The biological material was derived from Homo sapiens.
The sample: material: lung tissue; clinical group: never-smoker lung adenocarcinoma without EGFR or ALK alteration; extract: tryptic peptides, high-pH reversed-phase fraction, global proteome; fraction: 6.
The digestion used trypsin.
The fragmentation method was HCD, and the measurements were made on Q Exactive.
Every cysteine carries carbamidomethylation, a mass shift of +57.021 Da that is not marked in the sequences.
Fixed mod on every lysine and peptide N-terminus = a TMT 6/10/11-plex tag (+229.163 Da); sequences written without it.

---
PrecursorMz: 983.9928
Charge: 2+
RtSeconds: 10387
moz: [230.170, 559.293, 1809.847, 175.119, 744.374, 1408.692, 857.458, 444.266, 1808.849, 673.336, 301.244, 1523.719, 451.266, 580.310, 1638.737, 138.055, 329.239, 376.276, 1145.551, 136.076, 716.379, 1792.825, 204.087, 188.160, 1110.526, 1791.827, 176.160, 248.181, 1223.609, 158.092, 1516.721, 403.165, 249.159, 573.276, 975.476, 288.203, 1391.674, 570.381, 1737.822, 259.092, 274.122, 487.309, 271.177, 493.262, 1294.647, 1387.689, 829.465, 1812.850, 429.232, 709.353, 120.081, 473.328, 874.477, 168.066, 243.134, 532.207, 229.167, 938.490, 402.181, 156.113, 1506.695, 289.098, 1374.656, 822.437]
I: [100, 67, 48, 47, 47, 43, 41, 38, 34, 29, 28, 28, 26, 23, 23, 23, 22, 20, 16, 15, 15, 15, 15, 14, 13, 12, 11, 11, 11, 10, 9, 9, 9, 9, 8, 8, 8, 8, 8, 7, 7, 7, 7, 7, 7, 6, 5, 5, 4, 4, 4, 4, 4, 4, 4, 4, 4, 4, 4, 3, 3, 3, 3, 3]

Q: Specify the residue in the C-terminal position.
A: Arginine, R.

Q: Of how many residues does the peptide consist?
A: Residues: 14.

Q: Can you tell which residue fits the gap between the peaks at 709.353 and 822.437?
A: Gap of 113.084 observed, consistent with residue mass 113.084 for leucine or isoleucine (L/I).

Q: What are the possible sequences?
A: VDDNALQCLEEYLR, secure

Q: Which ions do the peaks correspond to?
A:
136.076 immonium Y
158.092 y1-NH3
175.119 y1
230.170 tag ion
243.134 internal LE
259.092 internal EE
271.177 y2-NH3
274.122 internal CL
288.203 y2
289.098 internal QC
301.244 a1
329.239 b1
402.181 internal LQC
403.165 internal CLE
444.266 b2
451.266 y3
532.207 internal CLEE
559.293 b3
580.310 y4
673.336 b4
709.353 y5
716.379 a5
744.374 b5
822.437 y6
829.465 a6
857.458 b6
975.476 parent-NH3^2
1110.526 y8
1145.551 b8
1223.609 y9
1294.647 y10
1391.674 y11-NH3
1408.692 y11
1506.695 y12-NH3
1516.721 b11
1523.719 y12
1638.737 y13

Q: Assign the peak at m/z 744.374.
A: The peak at m/z 744.374 is b5: the first 5 residues (VDDNA), charge 1+.

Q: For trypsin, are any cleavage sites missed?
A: No.

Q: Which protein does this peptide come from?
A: Beta-1,3-galactosyl-O-glycosyl-glycoprotein beta-1,6-N-acetylglucosaminyltransferase 3 (GCNT3, O95395), residues 416 to 429.